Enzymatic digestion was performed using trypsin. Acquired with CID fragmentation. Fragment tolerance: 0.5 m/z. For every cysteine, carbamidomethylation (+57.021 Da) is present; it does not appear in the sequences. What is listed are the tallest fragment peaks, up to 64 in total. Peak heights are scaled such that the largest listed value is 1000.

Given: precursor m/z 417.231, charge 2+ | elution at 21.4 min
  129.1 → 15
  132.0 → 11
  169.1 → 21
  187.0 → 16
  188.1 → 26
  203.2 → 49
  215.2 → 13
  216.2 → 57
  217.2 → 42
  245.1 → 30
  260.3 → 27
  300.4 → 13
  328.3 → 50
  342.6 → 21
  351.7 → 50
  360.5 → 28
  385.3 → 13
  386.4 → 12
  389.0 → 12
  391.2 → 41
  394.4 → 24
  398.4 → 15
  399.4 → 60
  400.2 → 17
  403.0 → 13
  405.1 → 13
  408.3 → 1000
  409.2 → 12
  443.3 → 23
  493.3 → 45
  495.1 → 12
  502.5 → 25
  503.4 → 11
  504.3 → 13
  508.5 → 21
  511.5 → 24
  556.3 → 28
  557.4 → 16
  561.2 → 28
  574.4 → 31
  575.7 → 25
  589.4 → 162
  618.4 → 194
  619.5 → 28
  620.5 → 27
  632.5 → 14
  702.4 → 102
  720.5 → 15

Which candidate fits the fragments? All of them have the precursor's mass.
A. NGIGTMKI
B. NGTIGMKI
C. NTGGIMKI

Option C.

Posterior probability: 99%
Fragment ions: a2 at 188.1 | b2 at 216.2 | a3 at 245.1 | y2 at 260.3 | y7²⁺ at 360.5 | y3 at 391.2 | prec-H2O²⁺ at 408.3 | b5 at 443.3 | b6-H2O at 556.3 | b6 at 574.4 | y6 at 618.4 | y6 isotope at 619.5 | b7 at 702.4